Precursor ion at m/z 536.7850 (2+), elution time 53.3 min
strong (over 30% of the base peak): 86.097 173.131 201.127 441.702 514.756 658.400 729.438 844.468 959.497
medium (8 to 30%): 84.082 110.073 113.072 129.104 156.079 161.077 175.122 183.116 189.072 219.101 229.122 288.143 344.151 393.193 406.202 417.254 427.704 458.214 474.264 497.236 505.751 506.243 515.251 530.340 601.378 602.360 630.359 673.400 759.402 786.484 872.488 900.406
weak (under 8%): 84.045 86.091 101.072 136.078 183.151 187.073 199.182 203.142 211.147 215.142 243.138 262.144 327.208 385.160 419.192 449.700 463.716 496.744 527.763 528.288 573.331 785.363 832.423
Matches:
#1 LDDAGAILER (99%)
Monoisotopic mass: 1071.5560 Da | Explained intensity: 39% | Backbone bonds with an ion: 8 of 9 | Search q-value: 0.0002 | Residues the ladder does not order: L8-E9
Fragment ions: {"imm. E-H2O": 84.045, "imm. L/I": 86.097, "y1": 175.122, "a2": 201.127, "b2": 229.122, "b3": 344.151, "y3": 417.254, "y4": 530.340, "y5": 601.378, "y6": 658.400, "y7": 729.438, "y8": 844.468, "y9": 959.497}

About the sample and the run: The biological source of the sample is Arabidopsis thaliana. Recorded for this sample: genotype: DCS3 overexpression (HA tag); treatment: immunoprecipitation bait DCS3 (HA tag). Digested with trypsin. The instrument was Orbitrap Fusion, and the fragmentation method was HCD.